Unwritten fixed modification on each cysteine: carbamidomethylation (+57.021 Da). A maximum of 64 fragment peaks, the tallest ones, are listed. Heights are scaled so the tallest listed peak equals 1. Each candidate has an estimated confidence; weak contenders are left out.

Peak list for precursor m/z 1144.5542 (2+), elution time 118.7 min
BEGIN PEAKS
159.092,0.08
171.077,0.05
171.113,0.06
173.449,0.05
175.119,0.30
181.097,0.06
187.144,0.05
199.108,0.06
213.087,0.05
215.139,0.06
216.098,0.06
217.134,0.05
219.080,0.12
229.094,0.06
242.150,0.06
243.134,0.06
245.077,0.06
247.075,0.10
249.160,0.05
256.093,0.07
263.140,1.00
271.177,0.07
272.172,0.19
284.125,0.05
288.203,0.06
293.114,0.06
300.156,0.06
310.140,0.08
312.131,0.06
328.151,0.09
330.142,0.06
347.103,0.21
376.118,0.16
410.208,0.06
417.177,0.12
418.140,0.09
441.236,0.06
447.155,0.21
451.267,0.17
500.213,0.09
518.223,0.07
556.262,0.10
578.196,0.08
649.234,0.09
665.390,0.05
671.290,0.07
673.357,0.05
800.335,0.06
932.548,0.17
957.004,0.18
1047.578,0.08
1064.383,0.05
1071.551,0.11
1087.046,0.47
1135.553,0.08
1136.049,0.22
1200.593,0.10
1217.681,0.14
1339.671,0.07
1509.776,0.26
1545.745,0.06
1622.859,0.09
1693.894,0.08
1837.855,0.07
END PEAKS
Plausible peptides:
1) DMEAMAIGLRESLQYEYIR [firm, 99%]
Modifications: none
Elemental formula: C99H158N26O32S2
Cleavages seen: 12 of 18
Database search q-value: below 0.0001
Protein's organism: Fusobacterium nucleatum
Precursor neutral mass: 2287.094 Da
Fragment assignments:
- 171.113: IG internal
- 175.119: y1
- 219.080: a2
- 242.150: LQ internal
- 247.075: b2
- 271.177: y2-NH3
- 288.203: y2
- 293.114: YE internal
- 376.118: b3
- 447.155: b4
- 451.267: y3
- 578.196: b5
- 649.234: b6
- 957.004: y16++
- 1071.551: y8
- 1087.046: y18++
- 1135.553: parent-H2O++
- 1136.049: parent-NH3++
- 1200.593: y9
- 1339.671: y10-NH3
- 1509.776: y12-NH3
- 1545.745: b14
- 1622.859: y13-NH3
- 1693.894: y14-NH3
- 1837.855: b16

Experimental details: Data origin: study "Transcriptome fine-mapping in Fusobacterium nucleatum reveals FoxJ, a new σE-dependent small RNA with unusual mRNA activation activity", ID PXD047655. The sample derives from Fusobacterium nucleatum subsp. nucleatum ATCC 23726. Recorded for this sample: strain: ATCC 23726; material: cells; genome: NZ_CP028109.1. The proteins had been digested by trypsin. Spectra were acquired by HCD fragmentation; the instrument was Orbitrap Fusion.